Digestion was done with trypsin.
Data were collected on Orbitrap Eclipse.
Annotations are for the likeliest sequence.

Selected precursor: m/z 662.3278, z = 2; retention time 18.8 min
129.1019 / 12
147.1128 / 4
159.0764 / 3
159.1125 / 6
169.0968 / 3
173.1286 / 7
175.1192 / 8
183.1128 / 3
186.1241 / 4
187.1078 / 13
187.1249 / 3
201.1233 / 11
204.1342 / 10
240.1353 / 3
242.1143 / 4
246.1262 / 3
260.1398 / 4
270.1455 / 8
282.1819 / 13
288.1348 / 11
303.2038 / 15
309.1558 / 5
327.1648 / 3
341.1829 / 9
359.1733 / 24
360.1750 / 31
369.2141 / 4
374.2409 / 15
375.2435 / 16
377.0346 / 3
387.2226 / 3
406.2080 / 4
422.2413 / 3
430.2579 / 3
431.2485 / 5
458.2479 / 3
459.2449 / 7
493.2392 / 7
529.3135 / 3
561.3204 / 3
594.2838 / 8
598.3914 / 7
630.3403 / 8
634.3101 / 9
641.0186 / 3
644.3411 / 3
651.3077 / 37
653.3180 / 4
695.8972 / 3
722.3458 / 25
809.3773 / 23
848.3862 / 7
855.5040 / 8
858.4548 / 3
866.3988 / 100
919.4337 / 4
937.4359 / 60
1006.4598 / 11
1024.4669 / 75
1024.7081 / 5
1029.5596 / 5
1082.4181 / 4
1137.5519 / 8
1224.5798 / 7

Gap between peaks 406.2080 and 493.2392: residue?
That is a gap of 87.0312, so it matches serine (S) (residue mass 87.0320).

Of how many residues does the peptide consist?
15 amino acid residues.

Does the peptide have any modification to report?
No modifications to list.

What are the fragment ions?
- y1, 175.12
- y4, 406.21
- y5, 493.24
- y6, 594.28
- y7, 651.31
- y8, 722.35
- y9, 809.38
- y10, 866.40
- y11, 937.44
- y12, 1024.47
- y13, 1137.55
- y14, 1224.58
- b2, 187.11
- b4, 387.22
- y10-18, 848.39
- y11-18, 919.43
- y12-18, 1006.46
- b2-18, 169.10
- b3-18, 282.18
- b4-18, 369.21
- a2, 159.11
- precursor-18^2+, 653.32
- int. SA, 159.08
- int. SL-28, 173.13
- int. SL-18, 183.11
- int. SL, 201.12

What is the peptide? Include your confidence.
- VSLSAGSAGTSGSSR (confidence 99%)

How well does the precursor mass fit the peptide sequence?
Error in ppm: -1.2 (calculated m/z 662.3286).